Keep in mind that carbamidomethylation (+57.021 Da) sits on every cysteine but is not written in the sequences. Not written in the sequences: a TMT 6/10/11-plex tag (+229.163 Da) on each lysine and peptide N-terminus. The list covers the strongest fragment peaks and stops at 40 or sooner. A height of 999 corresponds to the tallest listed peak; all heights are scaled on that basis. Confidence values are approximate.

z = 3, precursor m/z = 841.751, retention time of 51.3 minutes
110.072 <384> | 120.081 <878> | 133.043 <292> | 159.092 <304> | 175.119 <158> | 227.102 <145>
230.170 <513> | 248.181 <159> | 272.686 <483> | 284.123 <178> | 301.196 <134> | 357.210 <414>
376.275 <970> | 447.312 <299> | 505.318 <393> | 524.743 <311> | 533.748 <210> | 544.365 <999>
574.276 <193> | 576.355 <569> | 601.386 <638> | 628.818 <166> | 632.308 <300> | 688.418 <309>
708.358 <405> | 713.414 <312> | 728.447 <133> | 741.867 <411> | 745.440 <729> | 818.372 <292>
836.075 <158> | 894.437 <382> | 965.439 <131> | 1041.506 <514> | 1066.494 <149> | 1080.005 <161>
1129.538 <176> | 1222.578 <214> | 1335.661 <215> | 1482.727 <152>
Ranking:
#1 FMAEWFPEGLDEEHAEK | 99%
Modified residues: only the fixed ones | Share of listed intensity explained: 53% | Backbone bonds with an ion: 8 of 16 | From protein: LysR family transcriptional regulator ArgP (E8L03_14560, A0ABX6NIU9) | Residues: 172-188 | Organism: Oceanidesulfovibrio marinus | Residues the ladder does not order: F1-E4, P7-E8, G9-E13
Assignments: y1 (376.275), imm. F (120.081), y3 (576.355), b6 (1041.506), cleaved tag (230.170), y4(2+) (357.210), y11(2+) (741.867), b4 (708.358), y2 (505.318), imm. H (110.072), b5 (894.437), y4 (713.414), imm. W (159.092), internal PEG (284.123), y9(2+) (628.818), precursor-NH3(3+) (836.075), y11 (1482.727), internal PE (227.102), b14-H2O(2+) (965.439)

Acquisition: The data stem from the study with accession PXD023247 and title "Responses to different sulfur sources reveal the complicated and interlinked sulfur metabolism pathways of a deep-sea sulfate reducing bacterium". In terms of species, the sample is from Oceanidesulfovibrio marinus. Experimental condition: run type: fraction series; strain: CS1; material: cells. The digest was prepared with trypsin. The peptide ions were fragmented by HCD; the mass spectrometer was Q Exactive Plus.